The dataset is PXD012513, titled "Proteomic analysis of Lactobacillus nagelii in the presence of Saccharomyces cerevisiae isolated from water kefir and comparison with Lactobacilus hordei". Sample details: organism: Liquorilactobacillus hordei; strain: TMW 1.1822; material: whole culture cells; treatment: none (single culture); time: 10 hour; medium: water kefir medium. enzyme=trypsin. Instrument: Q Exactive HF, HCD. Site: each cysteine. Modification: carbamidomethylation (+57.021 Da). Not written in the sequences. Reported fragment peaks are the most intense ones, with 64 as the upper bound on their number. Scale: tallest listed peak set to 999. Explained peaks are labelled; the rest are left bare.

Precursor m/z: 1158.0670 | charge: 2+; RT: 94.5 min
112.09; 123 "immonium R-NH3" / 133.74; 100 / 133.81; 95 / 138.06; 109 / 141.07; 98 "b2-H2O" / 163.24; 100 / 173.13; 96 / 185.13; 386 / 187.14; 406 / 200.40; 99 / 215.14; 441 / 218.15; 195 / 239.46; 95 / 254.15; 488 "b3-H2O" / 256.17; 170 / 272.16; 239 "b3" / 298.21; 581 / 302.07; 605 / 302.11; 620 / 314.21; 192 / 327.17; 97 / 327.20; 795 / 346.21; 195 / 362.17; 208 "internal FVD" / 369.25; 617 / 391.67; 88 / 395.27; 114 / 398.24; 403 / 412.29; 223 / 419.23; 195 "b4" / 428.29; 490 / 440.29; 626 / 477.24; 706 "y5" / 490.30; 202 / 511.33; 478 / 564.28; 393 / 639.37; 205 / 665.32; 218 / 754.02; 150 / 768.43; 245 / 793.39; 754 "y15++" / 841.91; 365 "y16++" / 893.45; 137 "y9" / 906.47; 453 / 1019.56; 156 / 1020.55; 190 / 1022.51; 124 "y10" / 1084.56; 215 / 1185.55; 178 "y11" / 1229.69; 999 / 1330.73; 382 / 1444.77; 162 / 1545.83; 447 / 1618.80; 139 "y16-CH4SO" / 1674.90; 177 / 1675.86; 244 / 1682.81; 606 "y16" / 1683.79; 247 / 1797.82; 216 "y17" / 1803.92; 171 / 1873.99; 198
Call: GTIFVDPGTEIYEGM(ox)IVGASSR - high, 90%
PTMs: oxidation on M15
Chemical formula: C101H159N25O35S
Error: +1.9 ppm
Intensity explained: 25%
Source protein: Large ribosomal subunit assembly factor BipA (bipA, A0A3Q8CM46)
Location: 512-533
Taxon: Liquorilactobacillus hordei
Order not shown by the fragments: G1-I3, G8-I11, G14-V17, G18-R22
Likely interfering peptide: AILAAAQETNTPILIQTSMGAAK, 2+, precursor 1157.13. Ions: 185.13 [b2] | 218.15 [y2] | 298.21 [b3] | 346.21 [y4] | 369.25 [b4] | 440.29 [b5] | 511.33 [b6] | 564.28 [y6] | 768.43 [b8] | 906.47 [y9] | 1019.56 [y10] | 1229.69 [y12] | 1545.83 [y15]